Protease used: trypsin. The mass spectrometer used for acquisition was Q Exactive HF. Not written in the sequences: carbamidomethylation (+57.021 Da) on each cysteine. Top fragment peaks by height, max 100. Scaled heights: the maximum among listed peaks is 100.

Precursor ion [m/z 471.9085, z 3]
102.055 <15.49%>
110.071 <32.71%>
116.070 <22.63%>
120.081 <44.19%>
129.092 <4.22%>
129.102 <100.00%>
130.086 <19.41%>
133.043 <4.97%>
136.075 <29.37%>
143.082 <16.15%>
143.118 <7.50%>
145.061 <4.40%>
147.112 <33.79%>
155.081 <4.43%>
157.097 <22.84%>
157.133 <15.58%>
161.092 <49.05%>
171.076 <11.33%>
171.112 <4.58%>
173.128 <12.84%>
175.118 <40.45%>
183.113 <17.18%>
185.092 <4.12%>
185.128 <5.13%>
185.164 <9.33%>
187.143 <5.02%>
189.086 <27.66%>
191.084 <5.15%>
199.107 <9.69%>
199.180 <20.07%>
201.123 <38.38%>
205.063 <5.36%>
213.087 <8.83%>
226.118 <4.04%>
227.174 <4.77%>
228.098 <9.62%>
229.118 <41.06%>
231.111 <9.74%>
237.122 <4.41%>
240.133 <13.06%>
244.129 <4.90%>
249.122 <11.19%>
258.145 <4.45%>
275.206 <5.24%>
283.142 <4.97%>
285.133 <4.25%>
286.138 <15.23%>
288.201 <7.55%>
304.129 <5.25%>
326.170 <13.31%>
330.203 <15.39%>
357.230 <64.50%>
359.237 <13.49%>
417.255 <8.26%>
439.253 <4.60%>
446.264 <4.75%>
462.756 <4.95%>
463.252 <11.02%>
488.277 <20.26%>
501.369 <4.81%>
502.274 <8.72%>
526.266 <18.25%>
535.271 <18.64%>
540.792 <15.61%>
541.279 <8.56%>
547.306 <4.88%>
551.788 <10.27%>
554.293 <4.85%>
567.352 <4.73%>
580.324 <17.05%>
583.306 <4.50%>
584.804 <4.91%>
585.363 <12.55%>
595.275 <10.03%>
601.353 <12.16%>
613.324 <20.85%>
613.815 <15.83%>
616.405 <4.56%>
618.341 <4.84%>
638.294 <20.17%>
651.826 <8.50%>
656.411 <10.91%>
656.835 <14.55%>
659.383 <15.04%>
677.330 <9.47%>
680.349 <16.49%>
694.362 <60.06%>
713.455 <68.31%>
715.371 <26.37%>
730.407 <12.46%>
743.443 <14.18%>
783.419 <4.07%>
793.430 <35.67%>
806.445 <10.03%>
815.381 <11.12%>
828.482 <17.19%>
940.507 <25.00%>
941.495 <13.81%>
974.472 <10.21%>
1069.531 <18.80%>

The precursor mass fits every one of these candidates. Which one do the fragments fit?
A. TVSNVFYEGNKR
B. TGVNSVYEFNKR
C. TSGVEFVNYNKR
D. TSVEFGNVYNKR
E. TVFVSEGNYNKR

C, that is, TSGVEFVNYNKR.

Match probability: 99%
What each peak is: 175.12 is y1 +R, 417.26 is y3 +NK, 580.32 is y4 +Y, 694.36 is y5 +N, 793.43 is y6 +V, 940.51 is y7 +F, 1069.53 is y8 +E, 535.27 is y8(2+), 584.80 is y9(2+) +V, 613.32 is y10(2+) +G, 656.84 is y11(2+) +S, 189.09 is b2 +TS, 677.33 is y5-NH3, 526.27 is y8-H2O(2+), 171.08 is b2-H2O, 228.10 is b3-H2O, 161.09 is a2, 226.12 is int(SGV-H2O), 244.13 is int(SGV), 286.14 is int(GVE), 102.06 is imm E, 120.08 is imm F, 136.08 is imm Y